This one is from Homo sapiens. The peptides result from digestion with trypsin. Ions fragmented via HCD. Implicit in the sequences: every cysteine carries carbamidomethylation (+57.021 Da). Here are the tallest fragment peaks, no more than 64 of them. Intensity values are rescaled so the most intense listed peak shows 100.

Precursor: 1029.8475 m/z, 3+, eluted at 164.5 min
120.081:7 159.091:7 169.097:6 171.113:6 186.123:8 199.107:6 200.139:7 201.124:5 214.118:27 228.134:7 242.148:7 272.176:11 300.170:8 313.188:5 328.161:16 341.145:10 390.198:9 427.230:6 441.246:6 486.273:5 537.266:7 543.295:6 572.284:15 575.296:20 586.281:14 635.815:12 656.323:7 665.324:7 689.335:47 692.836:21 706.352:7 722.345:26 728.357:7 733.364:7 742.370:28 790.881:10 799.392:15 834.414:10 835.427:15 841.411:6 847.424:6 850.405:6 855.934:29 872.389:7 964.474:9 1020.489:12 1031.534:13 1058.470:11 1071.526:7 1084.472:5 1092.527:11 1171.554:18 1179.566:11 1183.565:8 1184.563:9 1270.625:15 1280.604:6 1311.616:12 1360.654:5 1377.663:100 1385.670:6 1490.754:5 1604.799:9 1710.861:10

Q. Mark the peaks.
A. imm F 120.08, imm W 159.09, internal LG 171.11, internal KG 186.12, internal PT 199.11, internal NI-CO 200.14, internal VN 214.12, internal NI 228.13, a2+ 272.18, b2+ 300.17, internal VNV 313.19, internal NVN 328.16, y4+ 390.20, internal VNVN 427.23, internal NVNI 441.25, y5+ 537.27, b11++ 586.28, b12++ 635.82, y7+ 665.32, y15++ 689.34, b13++ 692.84, y8+ 722.35, b14-H2O++ 733.36, b14++ 742.37, b15-NH3++ 790.88, b15++ 799.39, y9+ 835.43, b8+ 841.41, b16-NH3++ 847.42, b16++ 855.93, y10+ 964.47, b10+ 1058.47, y12+ 1092.53, b11+ 1171.55, y13+ 1179.57, b12+ 1270.63, y14+ 1280.60, y15+ 1377.66, y29-H2O++ 1385.67, y16+ 1490.75, y17+ 1604.80, b16+ 1710.86

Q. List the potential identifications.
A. WLGPKGSDCGIVNVNIPTSGAEIGGAFGGEK (99%)